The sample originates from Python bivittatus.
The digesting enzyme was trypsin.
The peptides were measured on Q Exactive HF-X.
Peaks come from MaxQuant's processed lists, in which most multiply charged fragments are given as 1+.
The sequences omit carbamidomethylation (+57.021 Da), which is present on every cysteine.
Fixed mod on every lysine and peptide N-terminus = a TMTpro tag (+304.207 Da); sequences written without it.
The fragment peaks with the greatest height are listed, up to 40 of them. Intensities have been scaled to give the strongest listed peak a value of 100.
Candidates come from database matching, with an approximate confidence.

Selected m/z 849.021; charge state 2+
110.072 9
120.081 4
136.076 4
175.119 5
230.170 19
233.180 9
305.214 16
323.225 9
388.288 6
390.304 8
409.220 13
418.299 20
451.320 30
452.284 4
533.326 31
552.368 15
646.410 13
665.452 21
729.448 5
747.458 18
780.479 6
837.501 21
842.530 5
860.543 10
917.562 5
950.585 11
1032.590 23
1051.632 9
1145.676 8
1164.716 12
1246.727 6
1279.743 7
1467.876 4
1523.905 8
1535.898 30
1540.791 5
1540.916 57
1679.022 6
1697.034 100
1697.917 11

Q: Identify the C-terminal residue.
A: Lysine (K).

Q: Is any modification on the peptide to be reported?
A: No, nothing to report.

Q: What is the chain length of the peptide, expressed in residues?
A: Peptide length = 10 residues.

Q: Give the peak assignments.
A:
- 305.214: whole tag
- 390.304: a1
- 418.299: b1
- 451.320: y1
- 533.326: b2
- 552.368: y2
- 646.410: b3
- 665.452: y3
- 729.448: b4-H2O
- 747.458: b4
- 780.479: y4
- 837.501: y5
- 842.530: b5-H2O
- 860.543: b5
- 917.562: b6
- 950.585: y6
- 1032.590: b7
- 1051.632: y7
- 1145.676: b8
- 1164.716: y8
- 1246.727: b9
- 1279.743: y9
- 1697.034: prec

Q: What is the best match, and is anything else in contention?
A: LDLTLGDLTK
Certainty: confident

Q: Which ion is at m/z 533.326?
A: For m/z 533.326, the assignment is b2: the first 2 residues (LD), charge 1+.